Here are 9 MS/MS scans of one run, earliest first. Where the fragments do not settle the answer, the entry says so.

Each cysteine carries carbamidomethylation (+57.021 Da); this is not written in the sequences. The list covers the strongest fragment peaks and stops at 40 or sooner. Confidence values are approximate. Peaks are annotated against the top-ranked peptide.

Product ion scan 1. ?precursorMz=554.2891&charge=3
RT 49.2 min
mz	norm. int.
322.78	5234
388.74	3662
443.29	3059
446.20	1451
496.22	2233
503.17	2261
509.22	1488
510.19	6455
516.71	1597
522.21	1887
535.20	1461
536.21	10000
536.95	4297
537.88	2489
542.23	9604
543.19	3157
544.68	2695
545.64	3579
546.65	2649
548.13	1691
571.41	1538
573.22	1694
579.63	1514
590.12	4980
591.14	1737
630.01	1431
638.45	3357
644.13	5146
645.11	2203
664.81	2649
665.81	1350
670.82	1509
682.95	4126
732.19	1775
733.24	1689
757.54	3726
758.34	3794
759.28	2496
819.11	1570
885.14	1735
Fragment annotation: y_5 (503.17), y_6 +S (590.12), y_7 2+ +W (388.74), y_8 2+ +D (446.20), b_9 2+ (443.29), b_10 2+ +W (536.21), b_11 2+ +S (579.63), b_15 2+ (758.34), b_13-H2O 2+ (670.82), y_6 13C (591.14)
Sequences that fit:
- GGLLKDDADWSTVGVK (0.90)

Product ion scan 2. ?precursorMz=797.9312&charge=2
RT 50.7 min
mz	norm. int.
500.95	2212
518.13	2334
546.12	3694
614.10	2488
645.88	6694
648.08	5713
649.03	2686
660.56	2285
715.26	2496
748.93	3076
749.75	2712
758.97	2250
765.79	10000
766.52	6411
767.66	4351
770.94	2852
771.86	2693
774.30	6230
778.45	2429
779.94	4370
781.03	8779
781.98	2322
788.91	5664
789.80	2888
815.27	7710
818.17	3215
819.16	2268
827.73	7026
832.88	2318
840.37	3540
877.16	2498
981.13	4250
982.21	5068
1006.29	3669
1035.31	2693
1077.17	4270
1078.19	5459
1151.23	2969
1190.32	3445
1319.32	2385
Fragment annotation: y_5 (546.12), y_8 +AFL (877.16), y_9 +E (1006.29), y_10 +A (1077.17), y_11 +I (1190.32), y_12 +E (1319.32), y_12 2+ (660.56), b_4 (518.13), y_13-H2O 2+ (715.26), b_4-NH3 (500.95), b_7-H2O (770.94), prec-H2O 2+ (788.91)
Sequences that fit:
- M[+15.9949]KEIAEAFLGQTIK (0.99)

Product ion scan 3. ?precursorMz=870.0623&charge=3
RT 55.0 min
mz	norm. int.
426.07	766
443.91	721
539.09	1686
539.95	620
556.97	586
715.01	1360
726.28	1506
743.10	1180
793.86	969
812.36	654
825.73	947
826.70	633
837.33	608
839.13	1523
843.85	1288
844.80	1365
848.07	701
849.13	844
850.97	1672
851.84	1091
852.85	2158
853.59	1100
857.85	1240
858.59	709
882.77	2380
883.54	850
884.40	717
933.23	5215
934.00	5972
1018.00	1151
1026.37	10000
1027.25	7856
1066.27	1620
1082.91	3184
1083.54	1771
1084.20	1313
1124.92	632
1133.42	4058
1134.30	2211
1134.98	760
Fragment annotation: y_16 2+ (882.77), y_17 2+ +T (933.23), y_18 2+ +W (1026.37), y_19 2+ +L (1082.91), y_20 2+ +T (1133.42), y_21 3+ +L (793.86), y_7-H2O (812.36), b_4-H2O (426.07), b_6-NH3 (726.28)
Sequences that fit:
- DNLTLWTSDMQDDGADEIKEPSK (0.75)
- DNLTLWTSDM[+15.9949]QDDGADEIKEAPK (0.15)
The evidence is split between these peptides.

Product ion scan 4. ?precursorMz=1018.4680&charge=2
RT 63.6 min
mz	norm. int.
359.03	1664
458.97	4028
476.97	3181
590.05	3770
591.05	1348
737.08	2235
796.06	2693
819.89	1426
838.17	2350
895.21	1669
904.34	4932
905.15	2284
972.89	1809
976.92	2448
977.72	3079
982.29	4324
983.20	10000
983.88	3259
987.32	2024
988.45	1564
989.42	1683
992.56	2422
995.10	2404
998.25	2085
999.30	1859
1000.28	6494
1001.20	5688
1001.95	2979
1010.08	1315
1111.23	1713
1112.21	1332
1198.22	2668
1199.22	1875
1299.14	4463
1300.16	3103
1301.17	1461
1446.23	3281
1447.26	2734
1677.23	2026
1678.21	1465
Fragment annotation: y_3 +PDK (359.03), y_7 (796.06), y_8 +V (895.21), y_9 +S (982.29), y_10 +E (1111.23), y_11 +S (1198.22), y_12 +T (1299.14), y_13 +F (1446.23), y_16 2+ +TFL (904.34), b_4 (476.97), b_5 +L (590.05), b_6 +F (737.08), b_7 +T (838.17), b_4-H2O (458.97), prec-NH3 2+ (1010.08), b_5 13C (591.05), y_10 13C (1112.21), y_11 13C (1199.22), y_12 13C (1300.16), y_13 13C (1447.26)
Sequences that fit:
- [+42.0106]-ADTFLFTSESVNEGHPDK (0.99)

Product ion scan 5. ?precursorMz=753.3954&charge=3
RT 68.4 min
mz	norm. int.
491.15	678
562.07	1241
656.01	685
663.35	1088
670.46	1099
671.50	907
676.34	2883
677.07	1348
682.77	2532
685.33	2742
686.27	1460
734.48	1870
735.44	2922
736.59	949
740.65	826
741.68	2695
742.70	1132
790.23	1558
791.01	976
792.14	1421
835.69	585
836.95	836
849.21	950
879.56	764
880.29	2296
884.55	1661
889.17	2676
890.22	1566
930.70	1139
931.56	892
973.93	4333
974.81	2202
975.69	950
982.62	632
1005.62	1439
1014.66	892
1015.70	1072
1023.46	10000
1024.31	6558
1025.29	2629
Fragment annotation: y_4 (491.15), y_5 +A (562.07), y_7 +DL (790.23), y_8 +V (889.17), y_12 2+ (656.01), y_16 2+ (879.56), y_18 2+ +ST (973.93), y_19 2+ +V (1023.46), y_19 3+ (682.77), b_13 2+ (685.33), b_15 2+ +VD (792.14), b_17 2+ +LA (884.55), y_8 13C (890.22)
Sequences that fit:
- LVVSTSCSLLHTAVDLANETK (0.99)

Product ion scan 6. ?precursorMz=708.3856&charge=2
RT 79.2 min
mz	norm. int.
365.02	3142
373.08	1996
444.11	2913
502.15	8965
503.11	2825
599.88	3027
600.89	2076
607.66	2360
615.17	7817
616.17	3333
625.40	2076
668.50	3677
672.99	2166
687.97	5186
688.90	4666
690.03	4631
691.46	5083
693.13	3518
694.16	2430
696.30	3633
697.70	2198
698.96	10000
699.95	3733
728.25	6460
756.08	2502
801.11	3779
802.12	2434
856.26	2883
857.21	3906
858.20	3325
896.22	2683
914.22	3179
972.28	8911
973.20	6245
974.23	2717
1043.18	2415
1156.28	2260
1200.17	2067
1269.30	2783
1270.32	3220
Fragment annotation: y_3 +IIK (373.08), y_4 +E (502.15), y_5 +L (615.17), y_6 +I (728.25), y_6 2+ (365.02), y_7 +E (857.21), y_8 +D (972.28), b_4 (444.11), b_6 +DE (687.97), b_7 +I (801.11), b_8 +L (914.22), b_9 +E (1043.18), b_10 +I (1156.28), b_11 +I (1269.30), b_8-H2O (896.22), prec-H2O 2+ (698.96), y_4 13C (503.11), y_5 13C (616.17), b_7 13C (802.12), y_8 13C (973.20)
Sequences that fit:
- SENLDEILEIIK (0.99)

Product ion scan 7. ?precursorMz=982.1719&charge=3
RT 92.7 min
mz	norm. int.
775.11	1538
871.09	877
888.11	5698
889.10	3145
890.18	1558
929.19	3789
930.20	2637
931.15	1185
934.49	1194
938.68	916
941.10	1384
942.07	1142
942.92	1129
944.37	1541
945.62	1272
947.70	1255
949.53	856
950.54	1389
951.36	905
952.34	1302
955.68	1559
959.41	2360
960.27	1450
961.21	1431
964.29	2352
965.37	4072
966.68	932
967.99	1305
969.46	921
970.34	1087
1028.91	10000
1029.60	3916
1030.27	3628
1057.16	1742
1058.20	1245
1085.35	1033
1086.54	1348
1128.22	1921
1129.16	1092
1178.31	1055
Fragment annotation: y_9 (929.19), y_20 2+ (1028.91), y_21 2+ +I (1085.35), b_8 (775.11), b_19 2+ (944.37), b_9 or b_18 2+ (888.11), y_10 or b_21 2+ (1057.16), y_23 2+ or b_23 2+ (1178.31), y_9 13C (930.20)
Sequences that fit:
- AFADALDAIPM[+15.9949]ALAENSGLQPIETLSAAK (0.60)

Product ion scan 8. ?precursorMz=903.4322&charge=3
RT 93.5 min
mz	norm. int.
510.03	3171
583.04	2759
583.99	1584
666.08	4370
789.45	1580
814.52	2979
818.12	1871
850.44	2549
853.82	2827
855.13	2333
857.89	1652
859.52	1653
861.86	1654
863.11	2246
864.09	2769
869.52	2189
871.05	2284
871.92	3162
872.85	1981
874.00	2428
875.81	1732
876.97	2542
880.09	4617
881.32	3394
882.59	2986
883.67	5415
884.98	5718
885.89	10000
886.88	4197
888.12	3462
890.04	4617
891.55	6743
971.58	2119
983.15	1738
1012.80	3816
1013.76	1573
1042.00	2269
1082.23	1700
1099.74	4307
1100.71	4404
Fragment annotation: y_4 (510.03), y_6 +GV (666.08), y_9 +EST (983.15), y_10 +V (1082.23), b_5 (583.04), b_16 2+ (863.11), b_18 2+ +ES (971.58), b_21 2+ +TGV (1099.74), b_19-H2O 2+ (1012.80)
Sequences that fit:
- NPEEIPWAEAGADFVVESTGVFTDK (0.90)

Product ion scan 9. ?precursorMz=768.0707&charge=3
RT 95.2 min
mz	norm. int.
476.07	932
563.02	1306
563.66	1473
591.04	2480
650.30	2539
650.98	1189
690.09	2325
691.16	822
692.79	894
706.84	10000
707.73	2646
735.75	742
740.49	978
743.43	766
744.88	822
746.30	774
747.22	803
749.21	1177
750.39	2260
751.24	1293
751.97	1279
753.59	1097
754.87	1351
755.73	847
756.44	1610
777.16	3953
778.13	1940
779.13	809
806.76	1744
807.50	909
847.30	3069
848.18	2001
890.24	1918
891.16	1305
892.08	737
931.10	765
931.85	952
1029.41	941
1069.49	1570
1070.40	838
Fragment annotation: y_4 (476.07), y_5 +D (591.04), y_6 +V (690.09), y_7 +S (777.16), y_8 +L (890.24), b_14 2+ (706.84), b_16 2+ +LS (806.76), b_17-H2O 2+ (847.30), b_21-H2O 2+ (1069.49), b_13 2+ or b_7-H2O (650.30), y_6 13C (691.16), y_7 13C (778.13), y_8 13C (891.16)
Sequences that fit:
- INAINAASEAACLILSVDETVK (0.90)

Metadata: Proteolysis: trypsin. How were the ions fragmented? By CID. The fragment scans are low resolution (about ±0.5 m/z).